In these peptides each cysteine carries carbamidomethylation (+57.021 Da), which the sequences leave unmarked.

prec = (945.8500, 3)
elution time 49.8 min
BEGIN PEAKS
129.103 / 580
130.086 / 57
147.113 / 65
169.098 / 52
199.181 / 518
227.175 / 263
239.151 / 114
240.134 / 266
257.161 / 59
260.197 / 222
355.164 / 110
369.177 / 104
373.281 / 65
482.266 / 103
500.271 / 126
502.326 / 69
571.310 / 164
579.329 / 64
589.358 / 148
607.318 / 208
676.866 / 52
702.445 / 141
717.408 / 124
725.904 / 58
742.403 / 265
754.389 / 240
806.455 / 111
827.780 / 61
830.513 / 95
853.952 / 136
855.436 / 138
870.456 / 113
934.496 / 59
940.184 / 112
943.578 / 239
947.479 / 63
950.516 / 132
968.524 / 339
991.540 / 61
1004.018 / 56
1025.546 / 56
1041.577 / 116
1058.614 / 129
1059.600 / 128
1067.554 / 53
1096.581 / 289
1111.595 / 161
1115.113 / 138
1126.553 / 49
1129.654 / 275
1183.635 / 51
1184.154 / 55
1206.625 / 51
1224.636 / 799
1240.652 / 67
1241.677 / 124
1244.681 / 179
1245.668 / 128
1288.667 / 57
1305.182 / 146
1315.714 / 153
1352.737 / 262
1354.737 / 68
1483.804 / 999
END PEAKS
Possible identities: {"IIEGGHFTLGAQKPAADADLQLSEILK": 0.99}
Modifications: none
Formula: C127H207N33O40
Monoisotopic mass: 2834.5178 Da
Error: +3.7 ppm
Explained intensity: 83%
Protein: Chromodomain-helicase-DNA-binding protein 1-like (CHD1L, Q86WJ1)
Observed mass: 2834.528 Da
Order not fixed by the main ion series: P14-A15
Ion assignments: 147.113: y(1)+, 260.197: y(2)+, 373.281: y(3)+, 502.326: y(4)+, 589.358: y(5)+, 702.445: y(6)+, 830.513: y(7)+, 943.578: y(8)+, 1058.614: y(9)+, 1129.654: y(10)+, 1244.681: y(11)+, 1315.714: y(12)+, 1483.804: y(14)+, 742.403: y(14)++, 806.455: y(15)++, 934.496: y(18)++, 1041.577: y(20)++, 1115.113: y(21)++, 1183.635: y(22)++, 1240.652: y(24)++, 1305.182: y(25)++, 870.456: y(25)+++, 227.175: b(2)+, 607.318: b(6)+, 754.389: b(7)+, 855.436: b(8)+, 968.524: b(9)+, 1025.546: b(10)+, 1096.581: b(11)+, 1224.636: b(12)+, 1352.737: b(13)+, 676.866: b(13)++, 853.952: b(17)++, 1067.554: b(21)++, 1288.667: b(25)++, 129.103: y(1)-H2O+, 130.086: y(1)-NH3+, 950.516: b(9)-H2O+, 1206.625: b(12)-H2O+, 199.181: a(2)+, 579.329: a(6)+, 940.184: precursor-NH3+++, 169.098: internal PA, 240.134: internal PAA, 257.161: internal QK, 355.164: internal PAAD

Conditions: organism=Homo sapiens. Fragmentation mode: HCD.